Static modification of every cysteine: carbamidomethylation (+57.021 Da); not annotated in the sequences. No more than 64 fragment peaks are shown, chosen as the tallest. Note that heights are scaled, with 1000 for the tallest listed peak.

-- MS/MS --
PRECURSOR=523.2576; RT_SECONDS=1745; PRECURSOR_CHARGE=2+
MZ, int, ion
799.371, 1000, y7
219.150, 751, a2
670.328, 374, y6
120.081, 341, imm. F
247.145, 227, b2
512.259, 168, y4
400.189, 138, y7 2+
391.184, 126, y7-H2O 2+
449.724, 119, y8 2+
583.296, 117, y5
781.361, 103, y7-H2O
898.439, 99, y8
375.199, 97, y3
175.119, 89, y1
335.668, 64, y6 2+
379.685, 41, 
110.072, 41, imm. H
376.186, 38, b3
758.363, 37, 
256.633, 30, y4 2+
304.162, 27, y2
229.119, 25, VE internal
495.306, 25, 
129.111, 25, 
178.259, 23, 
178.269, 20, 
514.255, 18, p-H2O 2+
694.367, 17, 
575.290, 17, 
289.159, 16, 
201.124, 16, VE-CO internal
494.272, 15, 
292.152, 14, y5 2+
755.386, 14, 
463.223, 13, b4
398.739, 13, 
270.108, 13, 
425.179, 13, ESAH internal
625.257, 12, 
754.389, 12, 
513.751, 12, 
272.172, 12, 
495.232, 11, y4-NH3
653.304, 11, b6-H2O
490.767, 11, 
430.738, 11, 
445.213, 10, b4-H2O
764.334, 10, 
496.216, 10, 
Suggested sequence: FVESAHAER
Match confidence: firm
PTMs: none
Molecular formula: C45H68N14O15
Mass error: +1.7 ppm
Share of listed intensity explained: 92%
Backbone bonds with an ion: 8 of 8
Protein: Guanine deaminase (guaD, Q2K5J0)
Species: Rhizobium etli
Neutral mass: 1044.501 Da

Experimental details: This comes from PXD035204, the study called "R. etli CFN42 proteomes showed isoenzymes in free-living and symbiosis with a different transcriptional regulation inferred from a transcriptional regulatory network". Organism of origin: Rhizobium etli CFN 42. Conditions of this sample: strain: CFN42; material: free-living cells; setting: free-living culture; time: 6 h growth; medium: minimal medium with ammonium chloride and succinate. For digestion, trypsin was used. Instrument: LTQ, HCD.